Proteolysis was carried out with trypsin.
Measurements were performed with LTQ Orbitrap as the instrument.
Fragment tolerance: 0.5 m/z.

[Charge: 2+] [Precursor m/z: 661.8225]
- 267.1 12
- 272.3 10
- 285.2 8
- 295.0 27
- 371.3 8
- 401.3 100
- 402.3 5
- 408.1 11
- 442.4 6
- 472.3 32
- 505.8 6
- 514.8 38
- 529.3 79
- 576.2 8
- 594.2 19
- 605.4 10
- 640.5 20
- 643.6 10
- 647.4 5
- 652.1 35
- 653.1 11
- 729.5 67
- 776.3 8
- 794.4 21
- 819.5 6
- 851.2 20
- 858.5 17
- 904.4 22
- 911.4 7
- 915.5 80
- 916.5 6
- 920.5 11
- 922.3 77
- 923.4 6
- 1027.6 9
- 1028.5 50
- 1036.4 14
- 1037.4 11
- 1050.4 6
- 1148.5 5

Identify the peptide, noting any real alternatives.
FFLGEAEGAPER (very strong)

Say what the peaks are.
401.3	y3
472.3	y4
529.3	y5
729.5	y7
858.5	y8
915.5	y9
1028.5	y10
514.8	y10²⁺
295.0	b2
408.1	b3
594.2	b5
794.4	b7
851.2	b8
922.3	b9
1148.5	b11
505.8	y10-H2O²⁺
576.2	b5-H2O
647.4	b6-H2O
776.3	b7-H2O
904.4	b9-H2O
267.1	a2
402.3	y3+i
916.5	y9+i
923.4	b9+i